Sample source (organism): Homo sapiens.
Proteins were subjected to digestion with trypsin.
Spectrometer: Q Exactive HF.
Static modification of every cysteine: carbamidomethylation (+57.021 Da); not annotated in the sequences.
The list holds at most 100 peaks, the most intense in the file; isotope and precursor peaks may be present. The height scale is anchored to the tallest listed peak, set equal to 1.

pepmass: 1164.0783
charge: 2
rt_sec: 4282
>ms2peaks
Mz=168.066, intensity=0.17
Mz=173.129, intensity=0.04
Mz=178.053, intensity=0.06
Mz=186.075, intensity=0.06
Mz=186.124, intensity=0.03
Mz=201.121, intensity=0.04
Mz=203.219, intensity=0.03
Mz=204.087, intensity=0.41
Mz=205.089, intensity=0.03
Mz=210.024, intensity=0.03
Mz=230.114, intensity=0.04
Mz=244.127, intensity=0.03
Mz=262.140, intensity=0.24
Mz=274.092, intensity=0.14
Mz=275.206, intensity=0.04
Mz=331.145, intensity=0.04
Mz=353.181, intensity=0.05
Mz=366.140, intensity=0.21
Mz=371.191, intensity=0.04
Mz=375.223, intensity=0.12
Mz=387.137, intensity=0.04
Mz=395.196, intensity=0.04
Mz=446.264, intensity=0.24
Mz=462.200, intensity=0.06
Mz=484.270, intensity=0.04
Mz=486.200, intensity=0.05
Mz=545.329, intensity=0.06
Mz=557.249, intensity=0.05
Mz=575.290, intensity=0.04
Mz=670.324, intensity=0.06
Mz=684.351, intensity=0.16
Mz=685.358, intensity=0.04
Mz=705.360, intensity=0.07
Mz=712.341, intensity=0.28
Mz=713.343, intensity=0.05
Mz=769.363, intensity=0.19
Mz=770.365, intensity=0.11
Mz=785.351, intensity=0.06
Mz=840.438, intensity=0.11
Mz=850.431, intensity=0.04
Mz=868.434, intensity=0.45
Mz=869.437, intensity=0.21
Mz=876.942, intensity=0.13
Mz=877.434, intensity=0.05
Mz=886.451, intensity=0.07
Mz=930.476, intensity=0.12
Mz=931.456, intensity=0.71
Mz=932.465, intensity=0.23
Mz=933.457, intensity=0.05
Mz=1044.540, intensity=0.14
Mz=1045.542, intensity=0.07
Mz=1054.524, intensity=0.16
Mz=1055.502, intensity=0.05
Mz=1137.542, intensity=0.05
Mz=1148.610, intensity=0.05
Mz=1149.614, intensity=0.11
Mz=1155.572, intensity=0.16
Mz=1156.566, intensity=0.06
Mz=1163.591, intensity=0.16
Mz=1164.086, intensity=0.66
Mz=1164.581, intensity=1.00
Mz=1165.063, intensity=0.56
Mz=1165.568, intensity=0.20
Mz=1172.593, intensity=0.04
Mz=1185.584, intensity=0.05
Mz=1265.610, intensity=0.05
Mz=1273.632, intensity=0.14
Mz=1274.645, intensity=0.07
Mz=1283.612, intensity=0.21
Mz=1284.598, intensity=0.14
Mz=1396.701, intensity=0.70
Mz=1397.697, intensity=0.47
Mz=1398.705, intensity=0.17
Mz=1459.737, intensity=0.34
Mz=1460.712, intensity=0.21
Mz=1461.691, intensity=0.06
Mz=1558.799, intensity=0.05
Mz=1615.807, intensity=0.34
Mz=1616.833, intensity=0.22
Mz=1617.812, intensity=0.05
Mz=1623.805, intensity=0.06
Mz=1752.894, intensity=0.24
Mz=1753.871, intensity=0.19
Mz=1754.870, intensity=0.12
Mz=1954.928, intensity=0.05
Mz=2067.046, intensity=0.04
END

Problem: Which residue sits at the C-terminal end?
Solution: Lysine [K].

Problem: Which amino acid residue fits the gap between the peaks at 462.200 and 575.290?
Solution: The gap amounts to 113.090; the matching residue is leucine or isoleucine (L/I) at residue mass 113.084.

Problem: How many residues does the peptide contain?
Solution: Number of residues: 20.

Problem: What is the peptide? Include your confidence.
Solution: SITCIHGVWTQLPQ[+0.9840]CVAIDK - 98%

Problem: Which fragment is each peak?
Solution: 262.140 = y2 +DK, 375.223 = y3 +I, 446.264 = y4 +A, 545.329 = y5 +V, 705.360 = y6 +C, 931.456 = y8 +PQ[+0.9840], 1044.540 = y9 +L, 1172.593 = y10 +Q, 1273.632 = y11 +T, 1459.737 = y12 +W, 1558.799 = y13 +V, 1615.807 = y14 +G, 1752.894 = y15 +H, 876.942 = y15 2+, 201.121 = b2 +SI, 462.200 = b4 +TC, 575.290 = b5 +I, 712.341 = b6 +H, 769.363 = b7 +G, 868.434 = b8 +V, 1054.524 = b9 +W, 1155.572 = b10 +T, 1283.612 = b11 +Q, 1396.701 = b12 +L, 244.127 = y2-H2O, 1055.502 = y18-NH3 2+, 850.431 = b8-H2O, 1137.542 = b10-H2O, 1265.610 = b11-H2O, 173.129 = a2, 684.351 = a6, 840.438 = a8, 1164.086 = p 2+, 230.114 = int TQ, 331.145 = int CVA, 486.200 = int PQ[+0.9840]CV, 670.324 = int PQ[+0.9840]CVAI, 685.358 = a6 isotope, 713.343 = b6 isotope, 770.365 = b7 isotope, 869.437 = b8 isotope, 932.465 = y8 isotope, 1045.542 = y9 isotope, 1156.566 = b10 isotope, 1164.581 = p 2+ isotope, 1274.645 = y11 isotope, 1397.697 = b12 isotope, 1398.705 = b12 2nd isotope

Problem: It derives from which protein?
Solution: Complement factor H (CFH, P08603), residues 730 to 749.

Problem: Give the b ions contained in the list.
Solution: b2, b4, b5, b6, b7, b8, b9, b10, b11 and b12.

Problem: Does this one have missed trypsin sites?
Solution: Count: 0.

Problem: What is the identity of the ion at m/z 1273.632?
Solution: m/z 1273.632 represents y11, namely the last 11 residues (TQLPQCVAIDK), charge 1+.